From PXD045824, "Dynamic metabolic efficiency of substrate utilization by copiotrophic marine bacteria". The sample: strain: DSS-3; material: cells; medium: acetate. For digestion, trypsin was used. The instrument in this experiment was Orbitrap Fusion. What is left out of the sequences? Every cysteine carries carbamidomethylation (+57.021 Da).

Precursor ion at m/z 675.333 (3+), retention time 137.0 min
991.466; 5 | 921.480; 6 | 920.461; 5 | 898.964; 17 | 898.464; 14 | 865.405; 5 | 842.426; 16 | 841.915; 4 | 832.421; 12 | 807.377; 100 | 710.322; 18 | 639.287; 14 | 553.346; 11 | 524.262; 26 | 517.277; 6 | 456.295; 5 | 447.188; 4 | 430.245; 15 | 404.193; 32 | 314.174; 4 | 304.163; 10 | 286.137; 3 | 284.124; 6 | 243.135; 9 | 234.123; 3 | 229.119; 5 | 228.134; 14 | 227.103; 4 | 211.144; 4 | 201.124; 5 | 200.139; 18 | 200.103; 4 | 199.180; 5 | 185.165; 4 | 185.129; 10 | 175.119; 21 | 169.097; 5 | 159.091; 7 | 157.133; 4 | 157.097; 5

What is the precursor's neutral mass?
With 1.00728 as the proton mass, (m/z − 1.00728) × 3 = 2022.977 Da.

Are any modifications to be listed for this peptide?
Negative.

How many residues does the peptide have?
It has 17 residues.

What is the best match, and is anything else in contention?
GVFMDQALEILPADYWR
Assignment confidence: firm

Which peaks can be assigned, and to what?
y1 +R	175.119
y3 +YW	524.262
y4 +D	639.287
y5 +A	710.322
y6 +P	807.377
y6^2+	404.193
y7 +L	920.461
y8^2+ +I	517.277
b2 +GV	157.097
b3 +F	304.163
internal AL-CO	157.133
internal PA	169.097
internal AL	185.129
internal QA	200.103
internal LP	211.144
internal LE	243.135
internal PAD	284.124
internal PADY	447.188
Imm-W	159.091